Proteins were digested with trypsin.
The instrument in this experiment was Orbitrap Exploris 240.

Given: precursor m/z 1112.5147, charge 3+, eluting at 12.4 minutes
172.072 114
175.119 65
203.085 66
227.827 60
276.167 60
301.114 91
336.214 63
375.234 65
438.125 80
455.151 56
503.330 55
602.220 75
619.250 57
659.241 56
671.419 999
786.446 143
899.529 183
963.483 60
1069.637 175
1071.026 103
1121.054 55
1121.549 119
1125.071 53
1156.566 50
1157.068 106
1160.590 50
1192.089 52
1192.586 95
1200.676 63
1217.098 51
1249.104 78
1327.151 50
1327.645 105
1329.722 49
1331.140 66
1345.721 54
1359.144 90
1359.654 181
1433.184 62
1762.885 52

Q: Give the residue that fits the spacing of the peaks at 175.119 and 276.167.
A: The spacing comes out at 101.048. That corresponds to threonine (T), residue mass 101.048.

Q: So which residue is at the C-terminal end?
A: R, that is, arginine.

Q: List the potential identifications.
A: NGEGNFGYNAATSQYGDM[Oxidation]LEMGILDPAKVTR
ID confidence: 0.98

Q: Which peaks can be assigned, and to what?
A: 172.072 b2, 175.119 y1, 276.167 y2, 301.114 b3, 336.214 y6(2+), 375.234 y3, 455.151 b5-NH3, 503.330 y4, 602.220 b6-NH3, 619.250 b6, 659.241 b7-NH3, 671.419 y6, 786.446 y7, 899.529 y8, 1069.637 y10, 1121.054 y20(2+), 1121.549 y20(2+) iso1, 1156.566 y21(2+), 1157.068 y21(2+) iso1, 1192.089 y22(2+), 1192.586 y22(2+) iso1, 1200.676 y11, 1249.104 y23(2+), 1327.151 y25-CH4SO(2+), 1327.645 y25-CH4SO(2+) iso1, 1329.722 y12, 1359.144 y25(2+), 1359.654 y25(2+) iso1

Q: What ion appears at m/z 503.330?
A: Ion y4 is the peak at m/z 503.330: the last 4 residues (KVTR), charge 1+.

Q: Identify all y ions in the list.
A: y1, y2, y3, y4, y6, y7, y8, y10, y11, y12, y20, y21, y22, y23 and y25.